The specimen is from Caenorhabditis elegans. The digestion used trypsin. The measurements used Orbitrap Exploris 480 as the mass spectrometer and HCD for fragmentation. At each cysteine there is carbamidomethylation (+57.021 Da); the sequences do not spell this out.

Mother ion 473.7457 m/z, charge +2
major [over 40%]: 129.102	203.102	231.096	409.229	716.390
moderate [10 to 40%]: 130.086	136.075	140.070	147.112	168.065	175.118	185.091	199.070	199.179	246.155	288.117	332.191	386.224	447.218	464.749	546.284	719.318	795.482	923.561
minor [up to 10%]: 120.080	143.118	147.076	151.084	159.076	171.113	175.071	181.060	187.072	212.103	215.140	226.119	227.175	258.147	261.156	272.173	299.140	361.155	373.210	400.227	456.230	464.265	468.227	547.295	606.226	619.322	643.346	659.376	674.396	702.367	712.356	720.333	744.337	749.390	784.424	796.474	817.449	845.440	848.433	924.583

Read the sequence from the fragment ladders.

Taking the precursor at m/z 473.7457 with its charge of 2+, we get a neutral mass of 945.477 Da.

The y ladder begins at 19.018 (water plus a proton) and is read from the C-terminus:
y1 147.112: +128.094 = K
y2 261.156: +114.044 = N
y3 332.191: +71.035 = A
y4 447.218: +115.027 = D
y5 546.284: +99.066 = V
y6 659.376: +113.092 = L/I
y7 716.390: +57.014 = G
y8 845.440: +129.050 = E
Interval from the last y ion to the full peptide (MH+): 101.04 = T

b series, read from the N-terminus, beginning at a proton (1.007):
b2 231.096: +230.089 = a gap, perhaps E + T
b3 288.117: +57.021 = G

The matched peptide reads TEGIVDANK and has a calculated mass of 945.477 Da. Note that the steps do not separate L from I.

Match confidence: 99%
Matched peaks: 129.102 is y1-H2O, 130.086 is y1-NH3, 143.118 is internal GI-CO, 147.112 is y1, 159.076 is internal EG-CO, 171.113 is internal GI, 187.072 is internal EG, 203.102 is a2, 231.096 is b2, 261.156 is y2, 288.117 is b3, 332.191 is y3, 447.218 is y4, 546.284 is y5, 659.376 is y6, 716.390 is y7, 845.440 is y8